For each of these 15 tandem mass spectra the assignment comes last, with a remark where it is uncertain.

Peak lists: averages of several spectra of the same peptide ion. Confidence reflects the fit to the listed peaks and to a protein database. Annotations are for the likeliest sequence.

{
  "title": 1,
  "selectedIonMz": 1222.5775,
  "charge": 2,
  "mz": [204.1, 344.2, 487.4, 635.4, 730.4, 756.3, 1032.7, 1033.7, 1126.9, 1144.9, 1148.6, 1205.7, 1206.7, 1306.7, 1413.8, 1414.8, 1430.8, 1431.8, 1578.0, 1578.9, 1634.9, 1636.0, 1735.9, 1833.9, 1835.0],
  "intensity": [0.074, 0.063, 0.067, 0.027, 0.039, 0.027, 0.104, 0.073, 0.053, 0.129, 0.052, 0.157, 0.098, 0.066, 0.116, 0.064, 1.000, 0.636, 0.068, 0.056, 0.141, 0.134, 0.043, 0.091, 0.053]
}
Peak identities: b3 (344.2); y6-H2O (730.4); y10 (1148.6); y11 (1205.7); y11 isotope (1206.7); y13-NH3 (1413.8); y13-NH3 isotope (1414.8); y13 (1430.8); y13 isotope (1431.8); y14 (1578.0); y14 isotope (1578.9); y15 (1634.9); y15 isotope (1636.0); y16 (1735.9)
Leading candidate: DIDTYTTGFPQGTNQGQANIFR, 90%
PTMs: none
Calculated monoisotopic mass: 2443.1404 Da
Cleavages seen: 7 of 21

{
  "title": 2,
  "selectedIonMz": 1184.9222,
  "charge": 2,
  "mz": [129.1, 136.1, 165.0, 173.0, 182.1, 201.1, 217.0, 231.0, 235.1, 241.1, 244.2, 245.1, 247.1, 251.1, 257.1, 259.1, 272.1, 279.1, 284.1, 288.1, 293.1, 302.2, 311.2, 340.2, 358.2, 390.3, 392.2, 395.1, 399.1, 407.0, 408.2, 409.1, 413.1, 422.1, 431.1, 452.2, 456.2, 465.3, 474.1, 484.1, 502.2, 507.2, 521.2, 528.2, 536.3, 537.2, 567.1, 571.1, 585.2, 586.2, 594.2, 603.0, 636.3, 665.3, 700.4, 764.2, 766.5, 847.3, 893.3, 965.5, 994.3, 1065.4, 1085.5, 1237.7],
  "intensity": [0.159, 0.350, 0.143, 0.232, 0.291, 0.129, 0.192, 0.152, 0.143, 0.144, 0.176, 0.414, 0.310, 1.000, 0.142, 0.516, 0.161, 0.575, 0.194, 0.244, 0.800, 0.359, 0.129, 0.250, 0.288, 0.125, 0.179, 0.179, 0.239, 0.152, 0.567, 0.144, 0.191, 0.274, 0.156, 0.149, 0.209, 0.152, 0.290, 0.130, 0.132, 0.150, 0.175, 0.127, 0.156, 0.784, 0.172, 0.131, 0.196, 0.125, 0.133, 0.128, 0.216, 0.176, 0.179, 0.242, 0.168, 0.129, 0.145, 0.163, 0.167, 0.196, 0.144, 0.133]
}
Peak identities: Imm-Y (136.1); y1 (182.1); a2 (251.1); b2 (279.1); y2 (311.2); b3 (408.2); b3 isotope (409.1); b4 (537.2); y5-H2O (594.2); b5 (636.3); a6 (665.3); b7 (764.2); b8 (893.3)
Leading candidate: DYEEVGAEFDEGEDGDEGDEY, 75%; or DYEEVGAEFDEGEEGDDGDEY, 15%

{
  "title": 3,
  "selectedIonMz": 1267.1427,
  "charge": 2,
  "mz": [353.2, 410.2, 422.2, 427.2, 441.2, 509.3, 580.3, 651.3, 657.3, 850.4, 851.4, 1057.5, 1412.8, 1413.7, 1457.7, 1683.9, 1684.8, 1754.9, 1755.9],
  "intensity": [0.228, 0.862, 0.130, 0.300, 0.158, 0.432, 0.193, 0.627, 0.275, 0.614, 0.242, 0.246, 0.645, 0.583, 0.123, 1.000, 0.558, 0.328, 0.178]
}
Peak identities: b7 (651.3); y6 (657.3); b9 (850.4); b9 isotope (851.4); y10 (1057.5); y14 (1457.7); y16 (1683.9); y16 isotope (1684.8); y17 (1754.9); y17 isotope (1755.9)
Leading candidate: AAPALQVQAPEAEAEAETVEQVGPK, 90%
PTMs: none
Calculated monoisotopic mass: 2532.2708 Da
Cleavages seen: 6 of 24

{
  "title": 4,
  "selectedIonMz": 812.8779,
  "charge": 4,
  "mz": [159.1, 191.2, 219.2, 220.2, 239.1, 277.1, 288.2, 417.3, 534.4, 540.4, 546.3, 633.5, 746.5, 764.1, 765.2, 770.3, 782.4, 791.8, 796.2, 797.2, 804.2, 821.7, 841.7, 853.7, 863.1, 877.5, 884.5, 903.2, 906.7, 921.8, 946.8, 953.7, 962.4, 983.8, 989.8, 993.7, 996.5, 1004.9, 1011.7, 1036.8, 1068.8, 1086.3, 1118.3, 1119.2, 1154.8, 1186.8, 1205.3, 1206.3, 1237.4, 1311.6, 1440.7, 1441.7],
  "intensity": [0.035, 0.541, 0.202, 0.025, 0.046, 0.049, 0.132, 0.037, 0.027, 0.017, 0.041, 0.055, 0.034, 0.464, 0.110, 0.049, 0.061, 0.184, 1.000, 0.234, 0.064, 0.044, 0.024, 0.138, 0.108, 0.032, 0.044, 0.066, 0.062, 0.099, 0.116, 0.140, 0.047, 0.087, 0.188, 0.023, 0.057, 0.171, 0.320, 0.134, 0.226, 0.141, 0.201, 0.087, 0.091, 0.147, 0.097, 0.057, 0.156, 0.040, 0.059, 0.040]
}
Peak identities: a2 (191.2); b2 (219.2); y2 (288.2); y3 (417.3); b5 (534.4); y4 (546.3); y5 (633.5); y6 (746.5); y20+++ (791.8); y13++ (796.2); y14++ (853.7); y22+++ (863.1); b8 (877.5); y15++ (903.2); y16++ (953.7); b9-H2O (996.5); y26-H2O+++ (1004.9); y18++ (1068.8); y19++ (1118.3); y20++ (1186.8); y21++ (1237.4)
Leading candidate: AFEDAEITHVDDTVDPVRDM(ox)ETISEELR, 99%
PTMs: oxidation on M20
Calculated monoisotopic mass: 3247.4827 Da
Cleavages seen: 16 of 27

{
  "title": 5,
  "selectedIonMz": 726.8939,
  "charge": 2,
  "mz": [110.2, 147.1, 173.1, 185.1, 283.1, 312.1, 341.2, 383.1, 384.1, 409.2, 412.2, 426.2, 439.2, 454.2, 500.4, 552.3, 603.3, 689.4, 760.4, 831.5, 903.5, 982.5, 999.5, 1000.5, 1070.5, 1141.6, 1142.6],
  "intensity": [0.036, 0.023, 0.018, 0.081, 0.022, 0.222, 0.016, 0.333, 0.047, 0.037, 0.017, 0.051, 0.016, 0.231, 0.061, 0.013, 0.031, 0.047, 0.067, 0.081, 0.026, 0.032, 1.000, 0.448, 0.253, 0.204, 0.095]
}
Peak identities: a2 (185.1); b3 (312.1); b4 (383.1); b4 isotope (384.1); a5 (426.2); b5 (454.2); y7 (689.4); y8 (760.4); y9 (831.5); y11-NH3 (982.5); y11 (999.5); y11 isotope (1000.5); y12 (1070.5); y13 (1141.6); y13 isotope (1142.6)
Leading candidate: DPVAAPAAATAAALSR, 90%
PTMs: none
Calculated monoisotopic mass: 1451.7732 Da
Cleavages seen: 6 of 15

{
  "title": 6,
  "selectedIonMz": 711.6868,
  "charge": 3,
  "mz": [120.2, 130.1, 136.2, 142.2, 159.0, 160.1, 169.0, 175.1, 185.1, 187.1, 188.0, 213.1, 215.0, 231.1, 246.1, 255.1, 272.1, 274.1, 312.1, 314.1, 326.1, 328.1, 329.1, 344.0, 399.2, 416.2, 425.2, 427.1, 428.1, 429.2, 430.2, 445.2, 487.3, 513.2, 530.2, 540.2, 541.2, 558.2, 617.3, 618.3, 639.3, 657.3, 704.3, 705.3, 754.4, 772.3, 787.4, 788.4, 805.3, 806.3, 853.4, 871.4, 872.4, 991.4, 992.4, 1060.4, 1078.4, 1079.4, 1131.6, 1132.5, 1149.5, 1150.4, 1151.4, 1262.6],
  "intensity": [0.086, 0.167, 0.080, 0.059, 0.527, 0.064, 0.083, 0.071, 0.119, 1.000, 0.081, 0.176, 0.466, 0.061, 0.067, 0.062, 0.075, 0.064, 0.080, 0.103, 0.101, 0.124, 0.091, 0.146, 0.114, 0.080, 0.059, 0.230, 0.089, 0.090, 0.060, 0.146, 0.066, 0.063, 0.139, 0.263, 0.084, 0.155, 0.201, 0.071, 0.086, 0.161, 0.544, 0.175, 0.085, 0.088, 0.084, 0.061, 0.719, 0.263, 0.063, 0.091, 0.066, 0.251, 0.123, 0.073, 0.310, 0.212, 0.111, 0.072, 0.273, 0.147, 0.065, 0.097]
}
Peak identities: Imm-W (159.0); y1 (175.1); a2 (187.1); b2 (215.0); y2-NH3 (255.1); y2 (272.1); y3-NH3 (312.1); b3-H2O (326.1); y3 (329.1); b3 (344.0); y4-NH3 (399.2); y4 (416.2); b4-H2O (427.1); b4-H2O isotope (428.1); b4 (445.2); y5-NH3 (513.2); y5 (530.2); b5-H2O or y10++ (540.2); b5 (558.2); y6 (617.3); y6 isotope (618.3); b6-H2O (639.3); b6 (657.3); y7 (704.3); y7 isotope (705.3); b7-H2O (754.4); b7 (772.3); y8-H2O (787.4); y8 (805.3); y8 isotope (806.3); b8-H2O (853.4); b8 (871.4); b8 isotope (872.4); y9 (991.4); y9 isotope (992.4); y10-H2O (1060.4); y10 (1078.4); y10 isotope (1079.4); y11 (1149.5); y11 isotope (1150.4); y12 (1262.6)
Leading candidate: DVETLVDVIASWTSSNSGPR, 99%
PTMs: none
Calculated monoisotopic mass: 2132.0386 Da
Cleavages seen: 18 of 19

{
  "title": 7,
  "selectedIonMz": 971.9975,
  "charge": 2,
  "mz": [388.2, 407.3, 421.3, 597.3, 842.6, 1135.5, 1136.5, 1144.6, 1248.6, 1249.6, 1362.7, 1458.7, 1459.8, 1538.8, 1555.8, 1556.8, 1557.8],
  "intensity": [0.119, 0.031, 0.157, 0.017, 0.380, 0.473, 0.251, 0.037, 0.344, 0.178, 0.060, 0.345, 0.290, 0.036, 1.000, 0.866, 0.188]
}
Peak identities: b3 (388.2); y5-NH3 (597.3); y15++ (842.6); y10 (1135.5); y10 isotope (1136.5); y11 (1248.6); y11 isotope (1249.6); y13 (1458.7); y13 isotope (1459.8); y14-NH3 (1538.8); y14 (1555.8); y14 isotope (1556.8)
Leading candidate: C(cam)VKPPIIYGDVSRPNPM, 90%
PTMs: carbamidomethylation on C1
Calculated monoisotopic mass: 1941.9805 Da
Cleavages seen: 5 of 16

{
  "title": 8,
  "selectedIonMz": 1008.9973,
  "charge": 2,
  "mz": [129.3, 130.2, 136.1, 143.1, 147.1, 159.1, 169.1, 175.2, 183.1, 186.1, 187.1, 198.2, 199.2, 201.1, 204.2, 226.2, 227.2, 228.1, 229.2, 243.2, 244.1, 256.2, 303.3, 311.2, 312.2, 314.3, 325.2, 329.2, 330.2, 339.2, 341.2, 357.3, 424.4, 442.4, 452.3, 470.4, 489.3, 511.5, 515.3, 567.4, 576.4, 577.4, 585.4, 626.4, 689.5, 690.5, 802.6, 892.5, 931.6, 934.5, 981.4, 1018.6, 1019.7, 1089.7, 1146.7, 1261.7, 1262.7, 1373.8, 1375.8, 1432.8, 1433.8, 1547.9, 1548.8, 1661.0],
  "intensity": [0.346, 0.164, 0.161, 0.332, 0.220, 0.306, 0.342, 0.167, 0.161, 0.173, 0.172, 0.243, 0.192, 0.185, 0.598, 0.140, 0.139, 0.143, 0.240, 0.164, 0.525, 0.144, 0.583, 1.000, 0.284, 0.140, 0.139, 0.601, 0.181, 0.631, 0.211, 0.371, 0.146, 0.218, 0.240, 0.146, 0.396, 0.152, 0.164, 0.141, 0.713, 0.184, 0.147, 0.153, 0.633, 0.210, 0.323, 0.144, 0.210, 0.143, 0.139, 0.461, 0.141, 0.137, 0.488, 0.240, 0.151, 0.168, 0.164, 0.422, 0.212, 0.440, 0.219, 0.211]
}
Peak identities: y1 (147.1); b2-H2O (169.1); y2 (204.2); b3-H2O (226.2); b3 (244.1); y3 (303.3); a4 (329.2); b4-H2O (339.2); b4 (357.3); a5 (442.4); b5-H2O (452.3); b5 (470.4); y4 (489.3); b6-H2O (567.4); y5 (576.4); y5 isotope (577.4); b6 (585.4); y6 (689.5); y6 isotope (690.5); y7 (802.6); y8 (931.6); y9 (1018.6); y9 isotope (1019.7); y10 (1089.7); y11 (1146.7); y12 (1261.7); y12 isotope (1262.7); y13 (1375.8); y14 (1432.8); y14 isotope (1433.8); y15 (1547.9); y15 isotope (1548.8); y16 (1661.0)
Leading candidate: EGGILDGNDGASEILSWVGK, 99%
PTMs: none
Calculated monoisotopic mass: 2015.9800 Da
Cleavages seen: 17 of 19

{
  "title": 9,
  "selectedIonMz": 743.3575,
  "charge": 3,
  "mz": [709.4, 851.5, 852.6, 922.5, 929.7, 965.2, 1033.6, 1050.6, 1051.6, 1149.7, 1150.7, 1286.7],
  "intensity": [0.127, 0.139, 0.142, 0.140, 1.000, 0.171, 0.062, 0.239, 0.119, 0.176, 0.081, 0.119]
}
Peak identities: y7 (851.5); y16++ (852.6); y8 (922.5); y18++ (929.7); y19++ (965.2); y9-NH3 (1033.6); y9 (1050.6); y9 isotope (1051.6); y10 (1149.7); y10 isotope (1150.7); y11 (1286.7)
Leading candidate: EAVAPGGSSDAHVQAFVDEVSR, 90%
PTMs: none
Calculated monoisotopic mass: 2227.0505 Da
Cleavages seen: 8 of 21

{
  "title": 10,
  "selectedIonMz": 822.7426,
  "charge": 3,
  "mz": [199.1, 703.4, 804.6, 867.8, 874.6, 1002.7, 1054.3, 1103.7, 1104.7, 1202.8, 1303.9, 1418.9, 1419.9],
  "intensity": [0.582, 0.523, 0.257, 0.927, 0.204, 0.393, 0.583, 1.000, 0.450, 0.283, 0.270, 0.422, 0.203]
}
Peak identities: y19+++ (703.4); y16++ (867.8); y9 (1002.7); y19++ (1054.3); y10 (1103.7); y10 isotope (1104.7); y11 (1202.8); y12 (1303.9); y13 (1418.9); y13 isotope (1419.9)
Leading candidate: EDDPEFTTLDTVTELTIKPSSK, 90%
PTMs: none
Calculated monoisotopic mass: 2465.2061 Da
Cleavages seen: 7 of 21

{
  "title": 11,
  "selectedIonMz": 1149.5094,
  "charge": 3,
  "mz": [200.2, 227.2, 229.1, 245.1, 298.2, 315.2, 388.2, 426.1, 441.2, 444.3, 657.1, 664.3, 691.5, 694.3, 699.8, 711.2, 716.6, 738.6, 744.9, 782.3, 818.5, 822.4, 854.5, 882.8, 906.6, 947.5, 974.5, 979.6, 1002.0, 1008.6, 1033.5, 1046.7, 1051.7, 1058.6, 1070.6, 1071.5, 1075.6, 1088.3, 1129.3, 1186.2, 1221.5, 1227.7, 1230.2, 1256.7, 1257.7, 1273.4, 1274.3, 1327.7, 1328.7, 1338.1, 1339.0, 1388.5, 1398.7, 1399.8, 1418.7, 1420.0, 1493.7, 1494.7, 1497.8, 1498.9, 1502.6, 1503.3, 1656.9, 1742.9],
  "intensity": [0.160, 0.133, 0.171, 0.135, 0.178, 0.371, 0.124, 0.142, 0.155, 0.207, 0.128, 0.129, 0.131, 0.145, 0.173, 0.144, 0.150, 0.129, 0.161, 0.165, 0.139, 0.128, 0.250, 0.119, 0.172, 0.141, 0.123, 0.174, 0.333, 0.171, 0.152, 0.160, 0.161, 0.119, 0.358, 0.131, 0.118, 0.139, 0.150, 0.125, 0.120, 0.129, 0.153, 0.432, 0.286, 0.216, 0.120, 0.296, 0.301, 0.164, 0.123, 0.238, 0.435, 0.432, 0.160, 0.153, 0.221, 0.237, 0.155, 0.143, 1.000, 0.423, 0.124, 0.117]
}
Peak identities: y2-NH3 or b2-H2O (227.2); b2 (245.1); b3-H2O (298.2); y4 (388.2); b4-H2O (426.1); b4 (444.3); y13++ (664.3); y14++ (699.8); y8 (854.5); y20++ (979.6); y30+++ (1002.0); b21-H2O++ (1051.7); y10 (1070.6); y10 isotope (1071.5); y23++ (1129.3); y24++ (1186.2); y12 (1256.7); y12 isotope (1257.7); y26++ (1273.4); y13 (1327.7); y27-H2O++ (1328.7); y27++ (1338.1); y28++ (1388.5); y14 (1398.7); y14 isotope (1399.8); y15 (1497.8); y15 isotope (1498.9); y30++ (1502.6); y18 (1742.9)
Leading candidate: EDAQPMTESSNAEVNTSSAVAAGESESHEIGSPK, 90%
PTMs: none
Calculated monoisotopic mass: 3445.5063 Da
Cleavages seen: 16 of 33

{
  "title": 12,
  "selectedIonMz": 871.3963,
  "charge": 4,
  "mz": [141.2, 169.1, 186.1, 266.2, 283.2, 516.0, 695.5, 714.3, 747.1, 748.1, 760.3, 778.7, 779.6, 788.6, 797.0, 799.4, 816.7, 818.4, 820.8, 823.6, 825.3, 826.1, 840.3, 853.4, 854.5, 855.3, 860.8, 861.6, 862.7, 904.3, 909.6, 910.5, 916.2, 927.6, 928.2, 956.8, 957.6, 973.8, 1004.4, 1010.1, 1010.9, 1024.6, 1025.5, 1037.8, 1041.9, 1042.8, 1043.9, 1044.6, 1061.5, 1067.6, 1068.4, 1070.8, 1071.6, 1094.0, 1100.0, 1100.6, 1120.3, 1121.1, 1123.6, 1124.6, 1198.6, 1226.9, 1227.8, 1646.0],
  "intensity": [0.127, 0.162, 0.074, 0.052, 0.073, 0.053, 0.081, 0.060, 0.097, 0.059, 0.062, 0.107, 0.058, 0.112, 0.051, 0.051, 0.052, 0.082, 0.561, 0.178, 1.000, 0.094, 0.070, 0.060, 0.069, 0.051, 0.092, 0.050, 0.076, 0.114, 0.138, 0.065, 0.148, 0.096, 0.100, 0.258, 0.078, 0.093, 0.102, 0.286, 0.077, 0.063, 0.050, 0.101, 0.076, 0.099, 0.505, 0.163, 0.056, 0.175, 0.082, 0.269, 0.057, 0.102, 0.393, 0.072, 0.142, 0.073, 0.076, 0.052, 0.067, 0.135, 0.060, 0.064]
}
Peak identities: b2-NH3 (169.1); b2 (186.1); b3-NH3 (266.2); b3 (283.2); y19+++ (695.5); y8-H2O (760.3); y23+++ (799.4); b24+++ (820.8); y26+++ (904.3); y9 (909.6); y9 isotope (910.5); y28+++ (956.8); y18++ (973.8); y29+++ (1010.1); y10 (1024.6); y10 isotope (1025.5); y19++ (1042.8); y30+++ (1043.9); y31+++ (1067.6); y20++ (1070.8); y32-H2O+++ (1094.0); y32+++ (1100.0); y21++ (1120.3); y11 (1123.6); y11 isotope (1124.6); y23++ (1198.6); y24++ (1226.9)
Leading candidate: ANPATC(cam)SAEQGGVVGHDGKPHC(cam)Q(deam)VDMGFLGTAGR, 50%; or ANPATC(cam)SAEQ(deam)GGVVGHDGKPHC(cam)QVDMGFLGTAGR, 45%

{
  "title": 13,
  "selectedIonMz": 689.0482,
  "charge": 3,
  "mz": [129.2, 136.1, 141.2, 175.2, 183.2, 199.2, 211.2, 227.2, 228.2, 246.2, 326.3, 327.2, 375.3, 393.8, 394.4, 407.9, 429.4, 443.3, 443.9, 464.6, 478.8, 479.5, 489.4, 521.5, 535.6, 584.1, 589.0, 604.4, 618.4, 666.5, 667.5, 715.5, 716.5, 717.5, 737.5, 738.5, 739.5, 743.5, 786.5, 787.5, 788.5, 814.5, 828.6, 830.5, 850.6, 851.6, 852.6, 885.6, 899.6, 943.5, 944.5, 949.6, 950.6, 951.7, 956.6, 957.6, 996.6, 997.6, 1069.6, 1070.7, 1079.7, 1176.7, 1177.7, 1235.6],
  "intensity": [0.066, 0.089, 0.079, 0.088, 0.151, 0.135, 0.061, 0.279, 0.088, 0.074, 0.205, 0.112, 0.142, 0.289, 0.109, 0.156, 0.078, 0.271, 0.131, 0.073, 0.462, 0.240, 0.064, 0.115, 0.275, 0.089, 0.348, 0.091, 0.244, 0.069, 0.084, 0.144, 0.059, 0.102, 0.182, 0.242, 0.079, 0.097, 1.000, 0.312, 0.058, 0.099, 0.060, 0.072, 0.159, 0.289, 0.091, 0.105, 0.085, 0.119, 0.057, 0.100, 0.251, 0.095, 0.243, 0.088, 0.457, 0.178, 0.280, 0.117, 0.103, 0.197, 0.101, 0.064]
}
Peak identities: y1 (175.2); y3 (375.3); y8++ (393.8); b8++ (407.9); b9++ (443.3); b10++ (478.8); b11++ (535.6); b12++ (584.1); y6 (618.4); a7 or b15-H2O++ (715.5); b7 (743.5); y8 (786.5); y8 isotope (787.5); b8 (814.5); b9 (885.6); y9 (899.6); b10 (956.6); b10 isotope (957.6); y10 (996.6); b11 (1069.6); b11 isotope (1070.7)
Leading candidate: AAVLNHHAAALPLPAGADLSR, 99%
PTMs: none
Calculated monoisotopic mass: 2064.1229 Da
Cleavages seen: 10 of 20

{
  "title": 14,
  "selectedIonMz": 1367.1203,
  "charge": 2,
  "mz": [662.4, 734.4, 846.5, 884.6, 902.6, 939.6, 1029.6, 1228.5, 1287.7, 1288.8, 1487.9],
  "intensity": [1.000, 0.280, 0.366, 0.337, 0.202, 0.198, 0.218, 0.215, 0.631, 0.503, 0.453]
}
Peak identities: y6 (662.4); y8 (846.5); b9-H2O (1029.6); b11-H2O (1228.5); y13 (1287.7); y13 isotope (1288.8); y15 (1487.9)
Leading candidate: EENTENENSQAAESAVPSLASLEGEK, 60%

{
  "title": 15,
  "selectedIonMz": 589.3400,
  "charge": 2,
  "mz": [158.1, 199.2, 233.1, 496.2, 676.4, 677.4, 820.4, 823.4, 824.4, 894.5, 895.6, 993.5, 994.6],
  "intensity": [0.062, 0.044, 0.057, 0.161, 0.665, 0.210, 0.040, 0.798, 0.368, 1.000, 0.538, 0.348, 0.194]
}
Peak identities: y1-NH3 (158.1); y5-NH3 (496.2); y6 (676.4); y6 isotope (677.4); y7 (823.4); y7 isotope (824.4); y8 (894.5); y8 isotope (895.6); y9 (993.5); y9 isotope (994.6)
Leading candidate: ALVAFYPLAGR, 90%
PTMs: none
Calculated monoisotopic mass: 1176.6655 Da
Cleavages seen: 4 of 10

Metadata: The sample was obtained from Zea mays. Note that fragmentation was by HCD. Fragments were measured at unit resolution, so match them within 0.5 m/z.